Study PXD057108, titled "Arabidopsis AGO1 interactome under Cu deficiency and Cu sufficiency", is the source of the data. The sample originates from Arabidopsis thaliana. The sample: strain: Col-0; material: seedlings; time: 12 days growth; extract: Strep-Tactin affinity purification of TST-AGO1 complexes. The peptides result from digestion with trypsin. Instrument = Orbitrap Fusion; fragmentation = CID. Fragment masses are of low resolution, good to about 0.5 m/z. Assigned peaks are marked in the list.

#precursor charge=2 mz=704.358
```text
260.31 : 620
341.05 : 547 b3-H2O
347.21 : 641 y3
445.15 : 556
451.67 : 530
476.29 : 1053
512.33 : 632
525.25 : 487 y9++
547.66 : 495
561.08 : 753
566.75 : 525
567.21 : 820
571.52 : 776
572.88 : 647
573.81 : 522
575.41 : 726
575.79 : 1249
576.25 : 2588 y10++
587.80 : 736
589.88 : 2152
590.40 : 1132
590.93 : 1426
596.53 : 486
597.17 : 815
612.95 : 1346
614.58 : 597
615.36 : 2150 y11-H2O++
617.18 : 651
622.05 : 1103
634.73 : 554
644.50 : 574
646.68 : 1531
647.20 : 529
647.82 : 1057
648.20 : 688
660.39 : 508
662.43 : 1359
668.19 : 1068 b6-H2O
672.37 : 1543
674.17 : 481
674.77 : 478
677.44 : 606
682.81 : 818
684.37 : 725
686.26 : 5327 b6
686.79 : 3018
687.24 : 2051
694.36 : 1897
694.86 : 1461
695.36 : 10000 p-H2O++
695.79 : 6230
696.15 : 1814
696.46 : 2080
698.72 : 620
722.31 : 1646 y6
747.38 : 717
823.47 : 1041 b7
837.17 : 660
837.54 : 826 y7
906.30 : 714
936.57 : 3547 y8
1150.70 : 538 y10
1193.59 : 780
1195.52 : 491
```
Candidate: C[Carbamidomethyl]PTIVDHHTISK, firm, 99%
Formula: C60H98N18O19S
Theoretical neutral mass: 1406.6976 Da
Explained intensity: 36%
Order not fixed by the main ion series: C1-P2, H8-T9, I10-K12